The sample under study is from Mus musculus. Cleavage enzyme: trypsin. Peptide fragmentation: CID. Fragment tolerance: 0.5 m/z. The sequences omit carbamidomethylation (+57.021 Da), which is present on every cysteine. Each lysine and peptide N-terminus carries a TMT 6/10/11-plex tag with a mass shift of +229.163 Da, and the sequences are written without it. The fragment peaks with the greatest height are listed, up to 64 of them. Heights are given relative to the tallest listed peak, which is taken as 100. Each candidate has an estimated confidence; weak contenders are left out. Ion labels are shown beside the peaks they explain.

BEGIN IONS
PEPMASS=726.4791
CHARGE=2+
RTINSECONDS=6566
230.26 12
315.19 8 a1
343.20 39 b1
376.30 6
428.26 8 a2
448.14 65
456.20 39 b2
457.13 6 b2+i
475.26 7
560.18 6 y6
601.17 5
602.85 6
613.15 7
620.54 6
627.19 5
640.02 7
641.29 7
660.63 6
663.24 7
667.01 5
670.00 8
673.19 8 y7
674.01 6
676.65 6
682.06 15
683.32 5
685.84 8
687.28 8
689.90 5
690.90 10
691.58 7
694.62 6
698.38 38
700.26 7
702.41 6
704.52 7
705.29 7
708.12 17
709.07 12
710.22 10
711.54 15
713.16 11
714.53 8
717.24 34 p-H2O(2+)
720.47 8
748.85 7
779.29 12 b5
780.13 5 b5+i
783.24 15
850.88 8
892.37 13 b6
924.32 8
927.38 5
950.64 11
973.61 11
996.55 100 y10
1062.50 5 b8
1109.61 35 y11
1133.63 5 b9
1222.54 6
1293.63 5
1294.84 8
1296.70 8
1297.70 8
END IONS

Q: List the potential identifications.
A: LLPLLLGLASGR
Confidence: 0.99